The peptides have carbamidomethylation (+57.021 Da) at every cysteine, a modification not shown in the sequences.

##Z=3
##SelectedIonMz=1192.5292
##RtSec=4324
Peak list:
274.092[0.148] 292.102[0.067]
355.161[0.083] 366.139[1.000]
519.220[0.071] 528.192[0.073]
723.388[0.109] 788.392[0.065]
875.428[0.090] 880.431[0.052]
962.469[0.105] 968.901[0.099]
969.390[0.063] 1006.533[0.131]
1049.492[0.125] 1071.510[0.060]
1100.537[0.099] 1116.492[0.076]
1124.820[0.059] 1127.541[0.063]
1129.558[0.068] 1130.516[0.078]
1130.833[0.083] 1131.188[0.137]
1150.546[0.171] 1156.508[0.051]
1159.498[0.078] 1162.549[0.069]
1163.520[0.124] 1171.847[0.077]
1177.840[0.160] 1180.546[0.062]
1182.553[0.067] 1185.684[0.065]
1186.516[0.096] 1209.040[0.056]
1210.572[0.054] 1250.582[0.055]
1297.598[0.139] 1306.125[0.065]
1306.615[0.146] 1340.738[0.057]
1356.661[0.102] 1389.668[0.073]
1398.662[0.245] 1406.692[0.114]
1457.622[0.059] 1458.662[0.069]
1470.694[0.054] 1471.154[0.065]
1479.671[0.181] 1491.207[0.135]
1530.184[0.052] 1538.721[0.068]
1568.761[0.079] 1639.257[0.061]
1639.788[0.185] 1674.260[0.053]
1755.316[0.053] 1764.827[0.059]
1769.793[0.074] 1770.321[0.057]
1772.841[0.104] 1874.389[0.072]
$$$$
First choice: ADIGCTPGSGKDYAGVFSDAGLTFTSSSGQQTAQR, carrying a potassium ion in place of a proton (+37.956 Da) at an undetermined site - 40%
Observed mass: 3574.566 Da
Identified fragments:
1398.662  y(13)
1639.788  y(16)
1479.671  y(29)²⁺
1150.546  y(11)
1297.598  y(12)
1049.492  y(10)
962.469  y(9)
968.901  b(19)²⁺
1186.516  parent-H2O³⁺
875.428  y(8)
1568.761  y(15)
1159.498  b(12)
1471.154  y(29)-NH3²⁺
788.392  y(7)
1209.040  y(23)²⁺
1530.184  y(30)²⁺

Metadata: The material is from Homo sapiens. Conditions of this sample: material: depleted plasma; treatment: adalimumab; clinical group: axial spondyloarthritis, responder. Protein digestion was performed with trypsin. The peptides were measured on Q Exactive HF.